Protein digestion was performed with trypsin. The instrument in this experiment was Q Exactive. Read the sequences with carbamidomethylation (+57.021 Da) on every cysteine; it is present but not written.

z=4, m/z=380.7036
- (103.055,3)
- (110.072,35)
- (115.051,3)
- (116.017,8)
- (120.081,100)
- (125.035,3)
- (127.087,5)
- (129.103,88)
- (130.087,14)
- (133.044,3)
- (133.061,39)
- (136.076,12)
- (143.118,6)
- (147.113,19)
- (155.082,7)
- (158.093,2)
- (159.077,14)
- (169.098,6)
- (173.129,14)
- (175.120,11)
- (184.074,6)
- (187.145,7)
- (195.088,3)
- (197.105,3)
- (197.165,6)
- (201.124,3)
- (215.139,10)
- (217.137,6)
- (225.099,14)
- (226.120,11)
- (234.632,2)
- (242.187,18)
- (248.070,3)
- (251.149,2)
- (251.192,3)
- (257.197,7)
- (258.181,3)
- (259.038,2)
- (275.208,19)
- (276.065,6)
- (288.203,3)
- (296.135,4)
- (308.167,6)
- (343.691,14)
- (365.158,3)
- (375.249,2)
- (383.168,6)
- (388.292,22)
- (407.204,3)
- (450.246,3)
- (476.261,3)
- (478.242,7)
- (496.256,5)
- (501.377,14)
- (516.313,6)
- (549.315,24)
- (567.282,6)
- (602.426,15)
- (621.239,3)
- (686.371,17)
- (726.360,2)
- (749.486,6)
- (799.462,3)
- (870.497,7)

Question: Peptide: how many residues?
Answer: The peptide is 13 residues long.

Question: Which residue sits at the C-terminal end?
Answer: K, that is, lysine.

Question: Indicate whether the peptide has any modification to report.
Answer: No modification to report.

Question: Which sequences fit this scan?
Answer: DCASHSLFTLLKK - confident, 99%

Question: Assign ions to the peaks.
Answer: 147.11 -> y_1; 275.21 -> y_2; 388.29 -> y_3; 501.38 -> y_4; 251.19 -> y_4^2+; 602.43 -> y_5; 749.49 -> y_6; 375.25 -> y_6^2+; 276.07 -> b_2; 129.10 -> y_1-H2O; 130.09 -> y_1-NH3; 257.20 -> y_2-H2O; 258.18 -> y_2-NH3; 248.07 -> a_2; 296.14 -> internal ASH; 383.17 -> internal ASHS; 110.07 -> imm(H); 120.08 -> imm(F); 133.04 -> imm(C(cam))

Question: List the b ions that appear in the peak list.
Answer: b2.

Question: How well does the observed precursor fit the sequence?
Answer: Expected m/z 380.7039; deviation -0.8 ppm.

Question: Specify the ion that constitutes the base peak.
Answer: Peak at m/z 120.081, assigned imm(F): the immonium ion of phenylalanine.